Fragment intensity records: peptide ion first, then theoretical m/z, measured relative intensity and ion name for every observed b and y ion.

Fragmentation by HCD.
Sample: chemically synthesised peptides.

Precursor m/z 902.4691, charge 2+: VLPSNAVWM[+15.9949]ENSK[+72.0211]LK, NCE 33
-----
147.113 ... 20 = y1
213.160 ... 17 = b2
260.197 ... 15 = y2
460.313 ... 9 = y3
469.237 ... 48 = y7^2+
547.345 ... 11 = y4
562.276 ... 4 = y8^2+
582.325 ... 9 = b6
661.388 ... 20 = y5
790.430 ... 25 = y6
796.393 ... 31 = y13^2+
937.466 ... 34 = y7
1123.545 ... 100 = y8
1222.614 ... 30 = y9
1293.651 ... 14 = y10
1407.694 ... 9 = y11
1494.726 ... 10 = y12
1591.778 ... 10 = y13
-----

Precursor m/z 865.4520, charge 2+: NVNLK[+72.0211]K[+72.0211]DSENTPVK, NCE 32
-----
147.113 ... 22 = y1
214.119 ... 63 = b2
246.181 ... 3 = y2
328.162 ... 38 = b3
343.234 ... 57 = y3
441.246 ... 39 = b4
444.282 ... 24 = y4
445.217 ... 1 = y8^2+
545.275 ... 4 = y9^2+
558.325 ... 9 = y5
641.362 ... 13 = b5
645.333 ... 18 = y10^2+
687.367 ... 11 = y6
701.875 ... 8 = y11^2+
774.399 ... 36 = y7
792.399 ... 1 = b13^2+
841.478 ... 11 = b6
889.426 ... 65 = y8
1089.542 ... 100 = y9
1289.658 ... 62 = y10
1402.742 ... 22 = y11
1516.785 ... 24 = y12
-----

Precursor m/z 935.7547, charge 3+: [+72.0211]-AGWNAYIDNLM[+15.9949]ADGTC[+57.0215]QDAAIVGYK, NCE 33
-----
147.113 ... 40 = y1
310.176 ... 11 = y2
367.198 ... 100 = y3
466.266 ... 54 = y4
579.350 ... 24 = y5
650.387 ... 19 = y6
721.424 ... 20 = y7
836.451 ... 19 = y8
964.510 ... 12 = y9
-----

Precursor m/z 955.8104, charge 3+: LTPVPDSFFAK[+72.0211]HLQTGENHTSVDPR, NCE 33
-----
175.119 ... 9 = y1
215.139 ... 5 = b2
272.172 ... 100 = y2
411.260 ... 1 = b4
573.299 ... 1 = y5
674.347 ... 1 = y6
795.885 ... 1 = y14^2+
811.406 ... 1 = y7
895.943 ... 1 = y15^2+
925.449 ... 1 = y8
931.461 ... 1 = y16^2+
1004.995 ... 1 = y17^2+
1111.513 ... 1 = y10
1122.046 ... 2 = y19^2+
1179.559 ... 1 = y20^2+
1190.582 ... 3 = b21^2+
1212.560 ... 3 = y11
1228.085 ... 8 = y21^2+
1326.146 ... 1 = y23^2+
1340.619 ... 2 = y12
1453.703 ... 1 = y13
1590.762 ... 5 = y14
-----

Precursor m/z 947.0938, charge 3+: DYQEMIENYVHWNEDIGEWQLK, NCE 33
-----
147.113 ... 100 = y1
260.197 ... 45 = y2
279.098 ... 27 = b2
388.255 ... 22 = y3
407.156 ... 53 = b3
536.199 ... 57 = b4
574.335 ... 32 = y4
703.377 ... 18 = y5
760.399 ... 51 = y6
777.870 ... 29 = y12^2+
873.483 ... 22 = y7
965.958 ... 19 = y15^2+
1030.479 ... 22 = y16^2+
1117.552 ... 23 = y9
1152.541 ... 31 = y18^2+
1231.595 ... 33 = y10
1417.675 ... 28 = y11
-----

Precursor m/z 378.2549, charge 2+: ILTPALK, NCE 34
-----
147.113 ... 43 = y1
227.175 ... 21 = b2
260.197 ... 59 = y2
331.234 ... 28 = y3
428.287 ... 100 = y4
529.334 ... 45 = y5
642.419 ... 13 = y6
-----

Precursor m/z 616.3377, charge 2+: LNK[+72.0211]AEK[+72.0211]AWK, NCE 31
-----
147.113 ... 48 = y1
228.134 ... 17 = b2
333.192 ... 18 = y2
402.716 ... 1 = y6^2+
404.229 ... 24 = y3
428.250 ... 19 = b3
450.245 ... 13 = b7^2+
499.287 ... 3 = b4
502.774 ... 10 = y7^2+
543.285 ... 11 = b8^2+
559.796 ... 8 = y8^2+
604.345 ... 11 = y4
733.388 ... 18 = y5
804.425 ... 59 = y6
899.483 ... 100 = b7
1004.541 ... 25 = y7
1118.584 ... 9 = y8
-----

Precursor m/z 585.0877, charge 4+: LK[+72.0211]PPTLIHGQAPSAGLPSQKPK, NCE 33
-----
147.113 ... 4 = y1
244.166 ... 13 = y2
294.179 ... 1 = y5^2+
314.207 ... 53 = b2
342.706 ... 53 = y6^2+
372.261 ... 6 = y3
399.248 ... 2 = y7^2+
411.260 ... 1 = b3
500.319 ... 4 = y4
506.793 ... 3 = y10^2+
514.288 ... 1 = b15^3+
555.319 ... 11 = y11^2+
587.351 ... 18 = y5
590.838 ... 13 = y12^2+
643.030 ... 2 = y19^3+
675.381 ... 9 = y20^3+
683.378 ... 3 = y14^2+
684.404 ... 100 = y6
706.898 ... 8 = b13^2+
722.445 ... 1 = b6
751.907 ... 3 = y15^2+
770.928 ... 4 = b15^2+
797.488 ... 3 = y7
854.509 ... 9 = y8
864.991 ... 1 = y17^2+
915.515 ... 33 = y18^2+
925.547 ... 9 = y9
964.042 ... 5 = y19^2+
1012.568 ... 8 = y20^2+
1012.579 ... 8 = y10
1109.631 ... 18 = y11
1180.668 ... 3 = y12
-----

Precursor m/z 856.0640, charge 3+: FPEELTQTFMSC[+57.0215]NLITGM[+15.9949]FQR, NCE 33
-----
175.119 ... 22 = y1
245.128 ... 18 = b2
303.178 ... 5 = y2
374.171 ... 8 = b3
450.246 ... 13 = y3
503.214 ... 9 = b4
616.298 ... 10 = b5
654.303 ... 32 = y5
717.345 ... 6 = b6
755.350 ... 100 = y6
845.404 ... 12 = b7
868.435 ... 57 = y7
946.452 ... 16 = b8
975.947 ... 8 = y16^2+
981.519 ... 7 = y8
1093.520 ... 23 = b9
1095.562 ... 10 = y9
1224.561 ... 9 = b10
-----

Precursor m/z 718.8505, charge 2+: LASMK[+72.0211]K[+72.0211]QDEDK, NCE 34
-----
147.113 ... 18 = y1
185.128 ... 44 = b2
262.140 ... 25 = y2
272.160 ... 33 = b3
391.182 ... 17 = y3
403.201 ... 7 = b4
506.209 ... 36 = y4
517.754 ... 27 = y7^2+
583.274 ... 10 = y8^2+
603.317 ... 4 = b5
626.790 ... 6 = y9^2+
634.268 ... 36 = y5
834.384 ... 100 = y6
1034.500 ... 97 = y7
1165.541 ... 35 = y8
1252.573 ... 84 = y9
1323.610 ... 26 = y10
-----

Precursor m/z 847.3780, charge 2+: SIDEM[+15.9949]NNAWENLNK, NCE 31
-----
147.113 ... 43 = y1
201.123 ... 66 = b2
261.156 ... 100 = y2
316.150 ... 35 = b3
374.240 ... 24 = y3
445.193 ... 16 = b4
488.283 ... 69 = y4
592.228 ... 7 = b5
617.325 ... 57 = y5
625.285 ... 2 = y10^2+
706.271 ... 3 = b6
803.405 ... 64 = y6
803.862 ... 15 = y13^2+
820.314 ... 18 = b7
874.442 ... 48 = y7
891.351 ... 9 = b8
988.485 ... 26 = y8
1102.528 ... 38 = y9
1249.563 ... 16 = y10
1320.516 ... 1 = b11
1378.606 ... 9 = y11
1493.633 ... 9 = y12
-----